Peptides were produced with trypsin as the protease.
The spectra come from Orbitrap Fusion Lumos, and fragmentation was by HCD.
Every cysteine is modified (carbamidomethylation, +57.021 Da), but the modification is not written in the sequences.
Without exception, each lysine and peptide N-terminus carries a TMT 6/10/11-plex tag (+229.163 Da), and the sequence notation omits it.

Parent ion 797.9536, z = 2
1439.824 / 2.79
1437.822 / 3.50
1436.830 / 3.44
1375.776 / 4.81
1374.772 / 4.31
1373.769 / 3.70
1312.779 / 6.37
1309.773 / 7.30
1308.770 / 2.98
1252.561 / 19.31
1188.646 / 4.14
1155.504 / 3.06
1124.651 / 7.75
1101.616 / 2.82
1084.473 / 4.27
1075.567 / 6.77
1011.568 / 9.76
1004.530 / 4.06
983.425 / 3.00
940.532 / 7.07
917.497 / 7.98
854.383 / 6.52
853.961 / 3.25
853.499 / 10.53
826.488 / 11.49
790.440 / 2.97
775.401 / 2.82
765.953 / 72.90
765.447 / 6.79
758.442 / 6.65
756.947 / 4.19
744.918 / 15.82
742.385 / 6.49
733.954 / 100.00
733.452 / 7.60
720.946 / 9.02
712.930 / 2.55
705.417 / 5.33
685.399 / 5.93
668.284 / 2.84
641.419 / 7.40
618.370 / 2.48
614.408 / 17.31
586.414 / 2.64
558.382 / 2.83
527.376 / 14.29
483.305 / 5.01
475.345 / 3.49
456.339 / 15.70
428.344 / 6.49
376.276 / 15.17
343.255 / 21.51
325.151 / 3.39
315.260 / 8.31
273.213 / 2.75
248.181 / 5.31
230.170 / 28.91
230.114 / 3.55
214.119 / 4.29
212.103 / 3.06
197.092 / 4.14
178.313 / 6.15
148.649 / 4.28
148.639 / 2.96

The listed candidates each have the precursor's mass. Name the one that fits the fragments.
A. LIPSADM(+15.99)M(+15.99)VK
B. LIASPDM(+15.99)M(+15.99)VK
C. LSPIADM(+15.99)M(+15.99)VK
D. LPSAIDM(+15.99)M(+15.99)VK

Candidate B. Matched b and y ions stand at 5 for A, 7 for B, 4 for C and 4 for D.

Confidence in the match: 0.99
Explained peaks: 230.17 is whole tag, 315.26 is a1, 343.26 is b1, 376.28 is y1, 428.34 is a2, 456.34 is b2, 475.35 is y2, 527.38 is b3, 558.38 is y3-64, 586.41 is a4, 614.41 is b4, 705.42 is y4-64, 765.95 is precursor-64^2, 826.49 is b6, 917.50 is y6-64, 1004.53 is y7-64, 1075.57 is y8-64, 1188.65 is y9-64